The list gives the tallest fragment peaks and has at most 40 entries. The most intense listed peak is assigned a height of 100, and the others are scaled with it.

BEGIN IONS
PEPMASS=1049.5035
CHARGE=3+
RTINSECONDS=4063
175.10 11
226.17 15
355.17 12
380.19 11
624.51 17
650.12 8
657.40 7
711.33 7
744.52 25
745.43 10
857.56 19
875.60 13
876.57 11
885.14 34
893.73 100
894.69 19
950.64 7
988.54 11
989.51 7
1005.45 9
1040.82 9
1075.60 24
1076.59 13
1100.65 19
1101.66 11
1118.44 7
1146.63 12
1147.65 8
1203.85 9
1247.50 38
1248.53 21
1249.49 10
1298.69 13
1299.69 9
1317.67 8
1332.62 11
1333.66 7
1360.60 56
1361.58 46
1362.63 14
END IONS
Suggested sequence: DINRNFDENEIPQENGNASMISQQIIR as its M+1 isotope [0.45]; alternatively DINRNFDENEIPQEN(deam)GNASMISQQIIR [0.30]
The 1 Da shift has two readings: isotope or deamidation.
Annotated peaks for the leading candidate: {"175.10": "y1", "657.40": "y5", "744.52": "y6", "857.56": "y7", "988.54": "y8", "1075.60": "y9", "1146.63": "y10", "1317.67": "y12", "893.73": "y16²⁺", "1118.44": "b9", "1247.50": "b10", "624.51": "b10²⁺", "1360.60": "b11", "1332.62": "a11", "745.43": "y6+i", "989.51": "y8+i", "1076.59": "y9+i", "1147.65": "y10+i", "1248.53": "b10+i", "1361.58": "b11+i"}

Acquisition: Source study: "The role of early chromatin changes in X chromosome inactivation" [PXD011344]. The sample was taken from Mus musculus. Sample details: strain: TX1072 female embryonic stem cell line or derived clone; material: embryonic stem cell nuclear extract; extract: anti-FLAG immunoprecipitation, on-bead digest. Peptides were generated by digestion with trypsin. Fragmentation: HCD; instrument: Orbitrap Fusion. Low-resolution MS/MS; allow 0.5 m/z on fragment masses.